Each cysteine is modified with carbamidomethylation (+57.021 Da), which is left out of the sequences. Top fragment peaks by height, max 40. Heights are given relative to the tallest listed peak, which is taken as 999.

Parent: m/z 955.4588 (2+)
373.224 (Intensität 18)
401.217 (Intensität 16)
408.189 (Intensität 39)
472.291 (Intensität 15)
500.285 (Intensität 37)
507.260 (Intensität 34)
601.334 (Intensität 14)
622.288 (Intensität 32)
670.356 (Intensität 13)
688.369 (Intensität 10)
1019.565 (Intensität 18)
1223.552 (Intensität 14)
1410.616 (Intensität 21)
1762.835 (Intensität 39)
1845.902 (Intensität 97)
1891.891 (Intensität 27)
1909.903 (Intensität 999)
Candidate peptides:
* FPGVVTSGEDWIDVGM[Oxidation]GK	0.90
Modified residues: oxidation on M16
Molecular formula: C85H128N20O28S
Monoisotopic mass: 1908.8928 Da
Error: +5.4 ppm
Intensity explained: 89%
Bonds covered: 8 of 17
From protein: Glyceraldehyde 3-phosphate dehydrogenase (CCNA_03358, A0A0H3CEP3)
Location: 56-73
Organism: Caulobacter vibrioides
Neutral mass: 1908.903 Da
Residues whose order the peaks leave open: P2-V4, G8-I12, G15-K18
Fragment assignments:
373.224 (Intensität 18) "a4"
401.217 (Intensität 16) "b4"
408.189 (Intensität 39) "y4"
472.291 (Intensität 15) "a5"
500.285 (Intensität 37) "b5"
507.260 (Intensität 34) "y5"
601.334 (Intensität 14) "b6"
622.288 (Intensität 32) "y6"
670.356 (Intensität 13) "b7-H2O"
688.369 (Intensität 10) "b7"
1019.565 (Intensität 18) "none"
1223.552 (Intensität 14) "none"
1410.616 (Intensität 21) "y13"
1762.835 (Intensität 39) "y17"
1845.902 (Intensität 97) "none"
1891.891 (Intensität 27) "none"
1909.903 (Intensität 999) "precursor"

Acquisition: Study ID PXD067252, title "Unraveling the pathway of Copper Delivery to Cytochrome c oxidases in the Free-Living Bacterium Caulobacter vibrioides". The biological source of the sample is Caulobacter vibrioides NA1000. Conditions of this sample: strain: NA1000; material: whole cells. The protease here was trypsin. Analysis was carried out on timsTOF Pro.